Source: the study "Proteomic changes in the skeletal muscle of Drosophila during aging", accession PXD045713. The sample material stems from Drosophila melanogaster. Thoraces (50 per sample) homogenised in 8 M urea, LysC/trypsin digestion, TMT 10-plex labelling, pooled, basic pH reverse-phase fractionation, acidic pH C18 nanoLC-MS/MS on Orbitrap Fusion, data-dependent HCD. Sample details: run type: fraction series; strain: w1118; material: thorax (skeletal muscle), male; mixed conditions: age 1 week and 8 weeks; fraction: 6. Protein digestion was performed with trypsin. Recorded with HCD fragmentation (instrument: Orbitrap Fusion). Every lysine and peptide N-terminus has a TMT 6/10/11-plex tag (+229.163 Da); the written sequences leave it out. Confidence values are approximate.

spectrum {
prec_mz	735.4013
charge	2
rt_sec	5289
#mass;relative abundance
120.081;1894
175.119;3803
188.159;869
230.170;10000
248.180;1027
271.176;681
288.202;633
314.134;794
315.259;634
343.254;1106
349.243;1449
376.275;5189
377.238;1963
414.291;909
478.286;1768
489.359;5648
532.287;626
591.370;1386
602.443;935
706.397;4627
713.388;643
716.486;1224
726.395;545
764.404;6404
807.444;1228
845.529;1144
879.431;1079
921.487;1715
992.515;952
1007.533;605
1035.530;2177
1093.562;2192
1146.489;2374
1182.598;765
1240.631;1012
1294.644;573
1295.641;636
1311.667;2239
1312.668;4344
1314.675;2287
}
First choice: FTLDTNNFIR [0.99]
Intensity explained: 58% | Cleavages seen: 9 of 9 | Observed mass: 1468.788 Da | Order taken from the database: none
What each peak is:
- cleaved tag, 230.17
- y6, 764.40
- b4, 706.40
- y1, 175.12
- y9, 1093.56
- b7, 1035.53
- b1, 377.24
- imm(F), 120.08
- b2, 478.29
- b6, 921.49
- a1, 349.24
- b3, 591.37
- b5, 807.44
- y7, 879.43
- y8, 992.52
- b8, 1182.60
- y2-NH3, 271.18
- y2, 288.20
- y4-NH3, 532.29
- a7, 1007.53
- prec-H2O^2+, 726.40